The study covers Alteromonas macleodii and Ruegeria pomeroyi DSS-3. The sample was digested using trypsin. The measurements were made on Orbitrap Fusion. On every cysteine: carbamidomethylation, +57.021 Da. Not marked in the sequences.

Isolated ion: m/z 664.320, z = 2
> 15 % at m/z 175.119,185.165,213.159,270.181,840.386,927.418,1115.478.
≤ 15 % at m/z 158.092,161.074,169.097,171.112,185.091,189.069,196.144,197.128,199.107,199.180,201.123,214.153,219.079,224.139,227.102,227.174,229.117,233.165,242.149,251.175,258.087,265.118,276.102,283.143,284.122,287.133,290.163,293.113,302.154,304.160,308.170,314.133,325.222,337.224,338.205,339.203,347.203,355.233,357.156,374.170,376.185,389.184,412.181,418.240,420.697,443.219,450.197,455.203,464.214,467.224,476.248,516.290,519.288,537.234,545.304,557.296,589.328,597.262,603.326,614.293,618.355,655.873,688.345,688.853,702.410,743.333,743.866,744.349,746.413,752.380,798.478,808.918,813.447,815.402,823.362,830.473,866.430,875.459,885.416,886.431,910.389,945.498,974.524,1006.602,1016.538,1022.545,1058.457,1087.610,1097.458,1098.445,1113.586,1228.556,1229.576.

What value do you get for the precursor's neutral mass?
The neutral mass is 1326.625 Da, from (m/z − 1.00728) × 2.

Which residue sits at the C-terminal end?
Arginine, symbol R.

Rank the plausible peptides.
VIGMSPEFYER 99%

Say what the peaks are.
1115.478 y9, 185.165 a2, 840.386 y6, 927.418 y7, 270.181 b3, 213.159 b2, 175.119 y1, 614.293 y4, 420.697 y6++, 1058.457 y8, 227.102 int(PE), 276.102 int(GMS), 1228.556 y10, 743.333 y5, 374.170 int(PEF), 467.224 y3, 293.113 int(YE), 265.118 int(YE-CO), 189.069 int(GM), 823.362 y6-NH3, 1098.445 y9-NH3, 171.112 int(IG), 304.160 y2, 464.214 y7++, 412.181 y6-NH3++, 455.203 y7-H2O++, 161.074 int(GM-CO), 597.262 y4-NH3, 158.092 y1-NH3, 910.389 y7-NH3, 199.107 int(PE-CO), 302.154 int(IGM), 185.091 int(SP), 219.079 int(MS), 287.133 y2-NH3, 389.184 int(IGMS), 537.234 int(PEFY), 314.133 int(SPE), 450.197 y3-NH3
Probably mixed in: QLLVEQVTGSVR [z=2] - 242.149 b2, 355.233 b3, 418.240 y4, 519.288 y5, 618.355 y6, 746.413 y7, 875.459 y8, 974.524 y9, 1087.610 y10